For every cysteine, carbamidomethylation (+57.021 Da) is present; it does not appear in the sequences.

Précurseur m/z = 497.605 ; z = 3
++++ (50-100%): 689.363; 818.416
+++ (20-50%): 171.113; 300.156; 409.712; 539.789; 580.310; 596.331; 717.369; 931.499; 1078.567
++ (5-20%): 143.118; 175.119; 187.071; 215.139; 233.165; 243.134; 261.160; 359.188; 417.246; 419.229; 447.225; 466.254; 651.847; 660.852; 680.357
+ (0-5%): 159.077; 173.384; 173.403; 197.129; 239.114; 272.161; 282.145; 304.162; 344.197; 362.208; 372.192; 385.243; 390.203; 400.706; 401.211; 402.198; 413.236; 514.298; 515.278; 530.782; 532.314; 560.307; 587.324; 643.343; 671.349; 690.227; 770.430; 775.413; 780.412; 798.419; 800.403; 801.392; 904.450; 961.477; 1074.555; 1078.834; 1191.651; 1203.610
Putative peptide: LGELFITHYLER (confident)
Calculated mass: 1489.7929 Da
Share of listed intensity explained: 94%
Taxon: Ferrimicrobium acidiphilum
Observed mass: 1489.793 Da
Ions assigned:
a(2): 143.118
internal GE-CO: 159.077
b(2): 171.113
y(1): 175.119
internal GE: 187.071
internal IT-H2O: 197.129
internal IT: 215.139
internal LF-CO: 233.165
internal TH: 239.114
internal EL: 243.134
internal LF: 261.160
a(3): 272.161
b(3)-H2O: 282.145
b(3): 300.156
y(2): 304.162
internal FIT-H2O: 344.197
y(5)²⁺: 359.188
internal FIT: 362.208
internal ELF-H2O: 372.192
a(4): 385.243
internal ELF: 390.203
y(6)-H2O²⁺: 400.706
y(6)²⁺: 409.712
b(4): 413.236
y(3): 417.246
internal GELF: 447.225
y(7)²⁺: 466.254
y(8)-H2O²⁺: 530.782
a(5): 532.314
y(8)²⁺: 539.789
b(5): 560.307
y(4): 580.310
y(9)-H2O²⁺: 587.324
y(9)²⁺: 596.331
y(10)-H2O²⁺: 651.847
y(10)²⁺: 660.852
y(11)-H2O²⁺: 680.357
y(11)²⁺: 689.363
y(5): 717.369
y(6)-H2O: 800.403
y(6)-NH3: 801.392
y(6): 818.416
y(7): 931.499
b(9): 1074.555
y(8): 1078.567
y(9): 1191.651

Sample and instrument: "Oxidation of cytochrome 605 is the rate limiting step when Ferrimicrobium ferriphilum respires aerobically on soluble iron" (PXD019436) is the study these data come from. Taxonomy: Ferrimicrobium acidiphilum DSM 19497. Recorded for this sample: run type: fraction series; strain: DSM 19497; material: cells; fraction: basic reverse phase fraction 02. The protease here was trypsin. The spectra come from Orbitrap Fusion, and fragmentation was by HCD.